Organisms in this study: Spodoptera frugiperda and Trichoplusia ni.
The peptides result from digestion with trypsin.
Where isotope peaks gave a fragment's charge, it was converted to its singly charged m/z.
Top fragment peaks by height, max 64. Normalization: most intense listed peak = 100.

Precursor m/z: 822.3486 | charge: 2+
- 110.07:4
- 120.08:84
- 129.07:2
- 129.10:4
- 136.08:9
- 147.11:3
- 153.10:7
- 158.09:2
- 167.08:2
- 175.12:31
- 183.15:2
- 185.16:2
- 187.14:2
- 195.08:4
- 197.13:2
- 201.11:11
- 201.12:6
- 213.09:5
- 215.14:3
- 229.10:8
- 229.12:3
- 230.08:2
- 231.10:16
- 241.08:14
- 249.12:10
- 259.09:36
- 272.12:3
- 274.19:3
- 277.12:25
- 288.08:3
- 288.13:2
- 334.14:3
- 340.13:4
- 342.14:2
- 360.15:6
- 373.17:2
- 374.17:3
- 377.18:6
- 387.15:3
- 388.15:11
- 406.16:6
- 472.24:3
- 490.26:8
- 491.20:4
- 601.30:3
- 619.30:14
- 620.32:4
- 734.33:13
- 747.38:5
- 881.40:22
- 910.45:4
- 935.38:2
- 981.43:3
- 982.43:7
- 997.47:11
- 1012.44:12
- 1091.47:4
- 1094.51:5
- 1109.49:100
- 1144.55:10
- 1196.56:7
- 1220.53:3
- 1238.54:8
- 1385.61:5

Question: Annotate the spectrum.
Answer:
175.12  y1 +R
377.18  y3 +SD
490.26  y4 +L
619.30  y5 +E
734.33  y6 +D
881.40  y7 +F
1012.44  y8 +M
1109.49  y9 +P
1238.54  y10 +E
1385.61  y11 +F
259.09  b2 +EE
406.16  b3 +F
158.09  y1-NH3
360.15  y3-NH3
601.30  y5-H2O
1091.47  y9-H2O
1220.53  y10-H2O
241.08  b2-H2O
388.15  b3-H2O
231.10  a2
201.11  internal PM-CO
201.12  internal LS
229.10  internal PM
249.12  internal EF-CO
277.12  internal EF
374.17  internal FEP
491.20  internal PMFD
120.08  imm. F

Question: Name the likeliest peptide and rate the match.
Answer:
1. EEFEPMFDELSDR | 0.99

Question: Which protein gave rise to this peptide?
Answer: Nucleolar protein 9 (LOC118277547, A0A9R0ERY4, Spodoptera frugiperda), residues 415 to 427.